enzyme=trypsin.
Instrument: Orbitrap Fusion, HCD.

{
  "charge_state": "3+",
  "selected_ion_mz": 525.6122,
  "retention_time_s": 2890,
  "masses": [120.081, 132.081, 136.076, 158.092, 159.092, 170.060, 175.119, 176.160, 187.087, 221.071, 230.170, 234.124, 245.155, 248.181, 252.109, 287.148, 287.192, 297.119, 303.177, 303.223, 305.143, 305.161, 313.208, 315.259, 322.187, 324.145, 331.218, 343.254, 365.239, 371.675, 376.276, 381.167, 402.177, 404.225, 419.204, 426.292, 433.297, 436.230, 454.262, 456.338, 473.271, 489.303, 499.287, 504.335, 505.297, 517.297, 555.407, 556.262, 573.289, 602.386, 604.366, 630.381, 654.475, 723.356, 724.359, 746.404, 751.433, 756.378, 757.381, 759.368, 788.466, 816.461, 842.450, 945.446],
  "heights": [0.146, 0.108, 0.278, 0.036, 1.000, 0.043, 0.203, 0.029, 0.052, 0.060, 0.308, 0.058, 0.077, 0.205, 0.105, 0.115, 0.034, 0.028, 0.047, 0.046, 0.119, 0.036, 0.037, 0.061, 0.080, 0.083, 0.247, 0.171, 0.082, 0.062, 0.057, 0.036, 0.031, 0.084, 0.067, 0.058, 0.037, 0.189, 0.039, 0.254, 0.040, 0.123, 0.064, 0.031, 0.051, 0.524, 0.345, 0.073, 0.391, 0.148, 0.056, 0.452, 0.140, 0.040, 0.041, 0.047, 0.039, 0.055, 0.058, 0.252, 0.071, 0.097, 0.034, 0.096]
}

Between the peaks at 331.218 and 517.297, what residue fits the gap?
That is a gap of 186.079, so it matches tryptophan (W) (residue mass 186.079).

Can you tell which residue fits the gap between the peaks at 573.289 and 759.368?
Delta = 186.079; match: tryptophan (W) (residue mass 186.079).

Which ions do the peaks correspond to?
y1+ +R 175.119; y2+ +F 322.187; y3+ +N 436.230; y4+ +H 573.289; y4++ 287.148; y5+ +W 759.368; y6+ +W 945.446; b1+ +[TMT6plex]-T 331.218; b2+ +W 517.297; b3+ +L 630.381; b4+ +W 816.461; y1-NH3+ 158.092; y2-NH3+ 305.161; y3-NH3+ 419.204; y4-NH3+ 556.262; y5-NH3++ 371.675; b2-H2O+ 499.287; a1+ 303.223; a2+ 489.303; a3+ 602.386; a4+ 788.466; HN internal 252.109; WH internal 324.145; imm. F 120.081; imm. W 159.092; whole tag 230.170

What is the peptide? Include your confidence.
- [TMT6plex]-TWLWWHNFR (prob. 0.99)

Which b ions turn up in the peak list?
b1, b2, b3 and b4.

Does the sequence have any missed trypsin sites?
None were missed.